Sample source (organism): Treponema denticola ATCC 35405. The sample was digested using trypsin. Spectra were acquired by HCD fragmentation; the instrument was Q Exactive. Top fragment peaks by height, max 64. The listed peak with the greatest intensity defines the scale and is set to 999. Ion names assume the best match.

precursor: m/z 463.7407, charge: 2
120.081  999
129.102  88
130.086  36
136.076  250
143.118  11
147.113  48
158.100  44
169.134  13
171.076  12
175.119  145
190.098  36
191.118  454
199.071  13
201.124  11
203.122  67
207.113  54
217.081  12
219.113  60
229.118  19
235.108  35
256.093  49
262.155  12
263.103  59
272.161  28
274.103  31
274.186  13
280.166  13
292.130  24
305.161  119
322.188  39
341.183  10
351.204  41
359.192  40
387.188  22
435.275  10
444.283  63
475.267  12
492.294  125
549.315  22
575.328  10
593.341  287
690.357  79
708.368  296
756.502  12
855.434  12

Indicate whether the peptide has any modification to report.
No, nothing to report.

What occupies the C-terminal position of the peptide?
R (arginine).

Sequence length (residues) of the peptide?
Its length is 8 residues.

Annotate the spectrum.
175.119 (y1 +R), 322.188 (y2 +F), 435.275 (y3 +I), 492.294 (y4 +G), 593.341 (y5 +T), 708.368 (y6 +D), 855.434 (y7 +F), 219.113 (b2 +AF), 305.161 (y2-17), 475.267 (y4-17), 575.328 (y5-18), 690.357 (y6-18), 191.118 (a2), 199.071 (internal DT-18), 217.081 (internal DT), 235.108 (internal FD-28), 256.093 (internal DTG-18), 263.103 (internal FD), 272.161 (internal TGI), 274.103 (internal DTG), 387.188 (internal DTGI), 120.081 (immonium F)

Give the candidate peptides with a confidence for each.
{"AFDTGIFR": 0.99}